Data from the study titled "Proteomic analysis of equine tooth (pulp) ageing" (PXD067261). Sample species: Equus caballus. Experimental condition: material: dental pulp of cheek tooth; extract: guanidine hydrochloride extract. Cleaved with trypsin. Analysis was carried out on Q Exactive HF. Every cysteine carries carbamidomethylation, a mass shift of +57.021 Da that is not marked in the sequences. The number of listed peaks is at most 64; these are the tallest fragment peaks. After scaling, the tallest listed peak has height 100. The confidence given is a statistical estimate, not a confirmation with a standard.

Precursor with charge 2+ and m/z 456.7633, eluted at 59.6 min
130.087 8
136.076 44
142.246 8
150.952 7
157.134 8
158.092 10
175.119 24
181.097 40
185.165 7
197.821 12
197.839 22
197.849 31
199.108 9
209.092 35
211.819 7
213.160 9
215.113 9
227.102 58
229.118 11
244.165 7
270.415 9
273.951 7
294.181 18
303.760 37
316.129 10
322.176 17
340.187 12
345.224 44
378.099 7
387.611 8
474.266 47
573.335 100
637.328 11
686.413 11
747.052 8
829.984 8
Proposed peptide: EPIVELGR - 99%
Modified residues: none | Elemental formula: C40H69N11O13 | Monoisotopic mass: 911.5076 Da | Precursor mass error: +4.8 ppm | Backbone bonds with an ion: 5 of 7 | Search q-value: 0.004 | Source protein: mitogen-activated protein kinase kinase (MAP2K6, A0A3Q2HTP6) | Protein positions: 82-89 | Precursor neutral mass: 911.512 Da | Cleavage: one end was not made by the enzyme
Peaks accounted for:
130.087 8 n/a
136.076 44 n/a
142.246 8 n/a
150.952 7 n/a
157.134 8 n/a
158.092 10 y1-17
175.119 24 y1
181.097 40 n/a
185.165 7 int IV-28
197.821 12 n/a
197.839 22 n/a
197.849 31 n/a
199.108 9 a2
209.092 35 b2-18
211.819 7 n/a
213.160 9 int IV
215.113 9 y2-17
227.102 58 b2
229.118 11 int VE
244.165 7 n/a
270.415 9 n/a
273.951 7 n/a
294.181 18 n/a
303.760 37 n/a
316.129 10 n/a
322.176 17 b3-18
340.187 12 b3
345.224 44 y3
378.099 7 n/a
387.611 8 n/a
474.266 47 y4
573.335 100 y5
637.328 11 n/a
686.413 11 y6
747.052 8 n/a
829.984 8 n/a